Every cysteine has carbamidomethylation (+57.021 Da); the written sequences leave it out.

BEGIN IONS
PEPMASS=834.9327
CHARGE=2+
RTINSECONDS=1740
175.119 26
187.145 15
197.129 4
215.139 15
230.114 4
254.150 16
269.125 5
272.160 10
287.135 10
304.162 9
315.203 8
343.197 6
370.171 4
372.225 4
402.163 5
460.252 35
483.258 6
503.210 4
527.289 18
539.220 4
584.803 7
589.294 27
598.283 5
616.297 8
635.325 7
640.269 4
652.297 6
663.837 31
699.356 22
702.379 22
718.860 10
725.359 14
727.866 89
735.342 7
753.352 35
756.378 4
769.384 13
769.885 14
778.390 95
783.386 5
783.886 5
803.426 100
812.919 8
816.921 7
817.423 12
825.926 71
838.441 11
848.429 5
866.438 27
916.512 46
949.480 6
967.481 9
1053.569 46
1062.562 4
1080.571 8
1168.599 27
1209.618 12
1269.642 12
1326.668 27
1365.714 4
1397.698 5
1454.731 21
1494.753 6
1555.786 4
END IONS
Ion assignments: 175.119 -> y1; 187.145 -> a2; 197.129 -> b2-H2O; 215.139 -> b2; 230.114 -> internal-TGA; 254.150 -> b3-H2O; 272.160 -> b3; 287.135 -> y2-NH3; 304.162 -> y2; 315.203 -> a4; 343.197 -> b4; 460.252 -> y4; 483.258 -> b6-H2O; 527.289 -> y9^2; 584.803 -> y10^2; 589.294 -> y5; 598.283 -> b7-H2O; 616.297 -> b7; 635.325 -> y11^2; 663.837 -> y12^2; 699.356 -> y13^2; 702.379 -> y6; 718.860 -> y14-H2O^2; 725.359 -> a8; 727.866 -> y14^2; 735.342 -> b8-H2O; 753.352 -> b8; 769.384 -> y15-H2O^2; 769.885 -> y15-H2O^2 M+1; 778.390 -> y15^2; 803.426 -> y7; 825.926 -> prec-H2O^2; 838.441 -> a9; 848.429 -> b9-H2O; 866.438 -> b9; 916.512 -> y8; 949.480 -> b10-H2O; 967.481 -> b10; 1053.569 -> y9; 1062.562 -> b11-H2O; 1080.571 -> b11; 1168.599 -> y10; 1209.618 -> b12; 1269.642 -> y11; 1326.668 -> y12; 1365.714 -> b14; 1397.698 -> y13; 1454.731 -> y14; 1494.753 -> b15; 1555.786 -> y15
Best hit: ITGAGTDHITIEGVER
Match probability: 99%
Could also be: none in contention
PTMs: none
Formula: C70H117N21O26
Intensity explained: 93%
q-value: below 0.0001
Protein: UDP-N-acetylglucosamine 1-carboxyvinyltransferase (murA, Q7N068)
Organism: Photorhabdus laumondii
Precursor neutral mass: 1667.851 Da
Order not fixed by the main ion series: G13-V14

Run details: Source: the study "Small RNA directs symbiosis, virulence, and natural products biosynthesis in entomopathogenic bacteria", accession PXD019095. The analysed material came from Photorhabdus laumondii. Peptides were generated by digestion with trypsin. Recorded on Q Exactive.